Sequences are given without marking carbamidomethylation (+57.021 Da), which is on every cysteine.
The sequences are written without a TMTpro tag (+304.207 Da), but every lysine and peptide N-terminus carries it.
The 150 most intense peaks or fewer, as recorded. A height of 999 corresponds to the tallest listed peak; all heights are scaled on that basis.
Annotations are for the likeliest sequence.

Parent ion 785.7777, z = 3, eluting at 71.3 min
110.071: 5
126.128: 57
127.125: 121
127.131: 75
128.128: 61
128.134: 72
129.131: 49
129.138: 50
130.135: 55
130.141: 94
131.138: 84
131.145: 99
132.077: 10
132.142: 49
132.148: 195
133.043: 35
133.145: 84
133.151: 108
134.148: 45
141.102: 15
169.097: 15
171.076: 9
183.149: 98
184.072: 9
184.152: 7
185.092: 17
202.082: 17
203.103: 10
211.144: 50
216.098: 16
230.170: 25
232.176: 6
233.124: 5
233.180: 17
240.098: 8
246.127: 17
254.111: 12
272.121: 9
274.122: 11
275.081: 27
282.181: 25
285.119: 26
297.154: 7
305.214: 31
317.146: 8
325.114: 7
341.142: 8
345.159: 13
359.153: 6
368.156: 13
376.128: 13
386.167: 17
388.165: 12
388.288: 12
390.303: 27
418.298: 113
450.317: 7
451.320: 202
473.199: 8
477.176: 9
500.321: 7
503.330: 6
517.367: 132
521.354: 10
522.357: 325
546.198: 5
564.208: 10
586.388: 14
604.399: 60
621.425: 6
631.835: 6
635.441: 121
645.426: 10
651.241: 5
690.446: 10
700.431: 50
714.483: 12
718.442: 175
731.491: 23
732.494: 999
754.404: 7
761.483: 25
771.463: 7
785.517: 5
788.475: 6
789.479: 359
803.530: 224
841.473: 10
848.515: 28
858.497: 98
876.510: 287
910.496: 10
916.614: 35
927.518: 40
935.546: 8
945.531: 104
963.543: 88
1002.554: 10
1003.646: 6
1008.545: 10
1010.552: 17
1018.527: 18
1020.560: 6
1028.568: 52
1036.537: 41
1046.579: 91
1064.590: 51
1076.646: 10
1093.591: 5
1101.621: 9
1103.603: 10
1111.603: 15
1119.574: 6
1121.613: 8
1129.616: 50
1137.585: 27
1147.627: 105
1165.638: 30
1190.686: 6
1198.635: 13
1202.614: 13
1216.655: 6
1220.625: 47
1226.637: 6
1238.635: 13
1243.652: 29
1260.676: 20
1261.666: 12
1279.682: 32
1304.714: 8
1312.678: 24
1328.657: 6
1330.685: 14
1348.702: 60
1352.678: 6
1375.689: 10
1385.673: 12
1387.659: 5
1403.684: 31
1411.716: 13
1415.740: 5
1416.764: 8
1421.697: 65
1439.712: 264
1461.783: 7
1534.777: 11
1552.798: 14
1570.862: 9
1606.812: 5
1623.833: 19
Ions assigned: 126.13 (reporter ion), 127.13 (reporter ion), 127.13 (reporter ion), 128.13 (reporter ion), 128.13 (reporter ion), 129.13 (reporter ion), 129.14 (reporter ion), 130.14 (reporter ion), 130.14 (reporter ion), 131.14 (reporter ion), 131.15 (reporter ion), 132.14 (reporter ion), 132.15 (reporter ion), 133.04 (imm(C(cam))), 133.15 (reporter ion), 133.15 (reporter ion), 134.15 (reporter ion), 141.10 (int AP-28), 169.10 (int AP), 183.15 (int PL-28), 184.07 (int SN-18), 184.15 (int PL-28 13C), 185.09 (int TT-18), 202.08 (int SN), 203.10 (int TT), 211.14 (int PL), 216.10 (int TN), 246.13 (int CL-28), 274.12 (int CL), 275.08 (int NC), 282.18 (int LAP), 305.21 (cleaved tag), 317.15 (int TTN), 345.16 (int CLA), 376.13 (int TNC), 388.17 (int NCL), 390.30 (a1), 418.30 (b1), 451.32 (y1), 477.18 (int TTNC), 517.37 (b2), 522.36 (y2), 586.39 (b3-18), 604.40 (b3), 635.44 (y3), 690.45 (a4), 700.43 (b4-18), 714.48 (y4-18), 718.44 (b4), 732.49 (y4), 761.48 (a5), 771.46 (b5-18), 789.48 (b5), 803.53 (y5), 848.52 (a6), 858.50 (b6-18), 876.51 (b6), 916.61 (y6), 935.55 (a7), 945.53 (b7-18), 963.54 (b7), 1046.58 (b8-18), 1064.59 (b8), 1076.65 (y7), 1147.63 (b9-18), 1165.64 (b9), 1190.69 (y8), 1279.68 (b10), 1411.72 (a11), 1421.70 (b11-18), 1439.71 (b11), 1534.78 (b12-18), 1552.80 (b12), 1606.81 (b13-17), 1623.83 (b13)
Best candidate: IVSNASSTTNCLAPLAK 99%
Calculated monoisotopic mass: 2354.3125 Da; Matched intensity: 85%; Protein: glyceraldehyde-3-phosphate dehydrogenase (phosphorylating) (A0ABK0L5J2); Residues: 119-135; Organism: Rattus norvegicus; Neutral mass: 2354.311 Da

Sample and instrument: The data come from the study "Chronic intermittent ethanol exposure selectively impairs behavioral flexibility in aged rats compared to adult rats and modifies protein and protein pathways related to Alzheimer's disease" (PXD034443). The sample analysed here came from Rattus norvegicus. Protease for the digest: trypsin. Data acquired on Q Exactive HF.